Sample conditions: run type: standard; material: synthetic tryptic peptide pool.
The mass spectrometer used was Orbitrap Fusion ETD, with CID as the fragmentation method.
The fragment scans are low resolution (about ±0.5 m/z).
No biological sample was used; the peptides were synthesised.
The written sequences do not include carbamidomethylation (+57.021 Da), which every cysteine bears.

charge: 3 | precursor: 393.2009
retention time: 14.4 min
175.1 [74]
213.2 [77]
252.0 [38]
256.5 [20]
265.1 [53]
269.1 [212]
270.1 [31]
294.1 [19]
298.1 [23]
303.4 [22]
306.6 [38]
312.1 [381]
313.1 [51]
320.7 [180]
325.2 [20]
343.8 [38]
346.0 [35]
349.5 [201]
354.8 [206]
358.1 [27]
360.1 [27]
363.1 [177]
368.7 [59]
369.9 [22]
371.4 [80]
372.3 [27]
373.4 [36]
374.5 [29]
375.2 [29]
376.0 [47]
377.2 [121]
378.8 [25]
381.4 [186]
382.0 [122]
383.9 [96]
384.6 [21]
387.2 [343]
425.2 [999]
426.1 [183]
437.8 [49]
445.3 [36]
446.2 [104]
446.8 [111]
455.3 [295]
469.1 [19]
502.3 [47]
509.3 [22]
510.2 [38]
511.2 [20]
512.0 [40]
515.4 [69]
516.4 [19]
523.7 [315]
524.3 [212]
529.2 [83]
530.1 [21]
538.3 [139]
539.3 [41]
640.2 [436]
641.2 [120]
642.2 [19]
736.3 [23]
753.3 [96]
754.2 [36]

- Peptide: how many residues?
  Number of residues: 9.

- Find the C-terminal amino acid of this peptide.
  R, arginine.

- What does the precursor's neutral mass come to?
  Applying (m/z − 1.00728) × 3 yields 1176.581 Da.

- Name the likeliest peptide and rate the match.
    MHENQIIHR: secure

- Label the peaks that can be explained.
  m/z 175.1: y1
m/z 312.1: y2
m/z 425.2: y3
m/z 538.3: y4
m/z 455.3: y7++
m/z 523.7: y8++
m/z 349.5: y8+++
m/z 269.1: b2
m/z 512.0: b4
m/z 640.2: b5
m/z 320.7: b5++
m/z 753.3: b6
m/z 377.2: b6++
m/z 502.3: b8++
m/z 294.1: y2-H2O
m/z 446.2: y7-H2O++
m/z 736.3: b6-NH3
m/z 387.2: precursor-H2O+++
m/z 426.1: y3 isotope
m/z 539.3: y4 isotope
m/z 641.2: b5 isotope
m/z 754.2: b6 isotope

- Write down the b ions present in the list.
  b2, b4, b5, b6 and b8.

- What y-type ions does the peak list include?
  y1, y2, y3, y4, y7 and y8.

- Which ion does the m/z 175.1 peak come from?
  It is y1 at m/z 175.1: the last residue (R), charge 1+.

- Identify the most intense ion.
  For m/z 425.2, the assignment is y3: the last 3 residues (IHR), charge 1+.